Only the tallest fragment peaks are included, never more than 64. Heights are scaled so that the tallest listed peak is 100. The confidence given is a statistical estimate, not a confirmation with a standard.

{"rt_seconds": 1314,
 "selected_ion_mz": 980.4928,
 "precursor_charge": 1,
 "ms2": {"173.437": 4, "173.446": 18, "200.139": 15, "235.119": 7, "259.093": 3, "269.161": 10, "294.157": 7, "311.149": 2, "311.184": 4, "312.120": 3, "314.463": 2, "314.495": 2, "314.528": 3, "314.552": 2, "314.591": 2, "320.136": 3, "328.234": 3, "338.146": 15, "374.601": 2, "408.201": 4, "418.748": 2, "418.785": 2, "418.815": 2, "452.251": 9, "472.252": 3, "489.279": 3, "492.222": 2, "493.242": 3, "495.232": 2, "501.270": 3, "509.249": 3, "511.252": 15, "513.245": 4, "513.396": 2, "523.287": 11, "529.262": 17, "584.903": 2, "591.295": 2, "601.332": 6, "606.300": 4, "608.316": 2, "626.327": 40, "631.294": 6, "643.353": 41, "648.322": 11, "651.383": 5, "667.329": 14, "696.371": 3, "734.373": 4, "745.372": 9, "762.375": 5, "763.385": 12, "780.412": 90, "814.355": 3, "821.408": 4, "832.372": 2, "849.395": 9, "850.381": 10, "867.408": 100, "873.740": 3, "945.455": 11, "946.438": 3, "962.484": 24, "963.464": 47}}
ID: AEHPGRNSI - 99%
Mods: none
Calculated monoisotopic mass: 979.4835 Da
Error: +2.0 ppm
Matched intensity: 48%
Bond coverage: 5 of 8
Protein's organism: Homo sapiens
Order taken from the database: A1-E2, P4-G5, N7-S8
Annotated peaks:
235.119,int. HP
311.184,int. PGR
338.146,b3
472.252,y4-NH3
489.279,y4
492.222,b5
626.327,y6-NH3
631.294,b6-NH3
643.353,y6
648.322,b6
763.385,y7-NH3
780.412,y7
821.408,a8
832.372,b8-NH3
849.395,b8
962.484,precursor-H2O
963.464,precursor-NH3

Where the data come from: The sample was prepared from Homo sapiens. No protease step here; the peptides were measured undigested. For these measurements the instrument was Orbitrap Fusion.